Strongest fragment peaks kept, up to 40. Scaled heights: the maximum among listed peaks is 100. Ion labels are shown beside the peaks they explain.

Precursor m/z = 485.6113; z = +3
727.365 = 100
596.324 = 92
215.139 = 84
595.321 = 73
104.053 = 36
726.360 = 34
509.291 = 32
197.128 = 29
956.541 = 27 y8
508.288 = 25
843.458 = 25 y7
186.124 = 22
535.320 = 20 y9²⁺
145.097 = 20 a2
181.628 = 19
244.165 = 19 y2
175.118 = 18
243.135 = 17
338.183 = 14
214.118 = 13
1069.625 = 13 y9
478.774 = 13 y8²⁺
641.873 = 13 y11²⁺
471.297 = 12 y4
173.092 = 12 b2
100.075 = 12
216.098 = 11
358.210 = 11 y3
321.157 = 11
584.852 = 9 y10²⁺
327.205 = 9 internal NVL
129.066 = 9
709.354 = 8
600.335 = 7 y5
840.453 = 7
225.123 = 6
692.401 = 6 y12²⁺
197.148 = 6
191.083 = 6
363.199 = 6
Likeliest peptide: ATNVLLDKELNPK (confidence 99%)
PTMs: none; Chemical formula: C64H111N17O21; Calculated monoisotopic mass: 1453.8140 Da; Mass error: -1.4 ppm; Residues the ladder does not order: D7-K8, P12-K13

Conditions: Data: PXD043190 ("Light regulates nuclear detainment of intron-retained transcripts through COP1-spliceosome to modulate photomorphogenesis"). The sample was prepared from Arabidopsis thaliana. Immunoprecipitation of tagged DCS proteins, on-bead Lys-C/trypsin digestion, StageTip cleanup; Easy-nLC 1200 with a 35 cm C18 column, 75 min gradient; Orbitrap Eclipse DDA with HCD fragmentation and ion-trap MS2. The sample: genotype: DCS3 overexpression (HA tag); treatment: immunoprecipitation bait DCS3 (HA tag). Digested with trypsin. These are HCD spectra.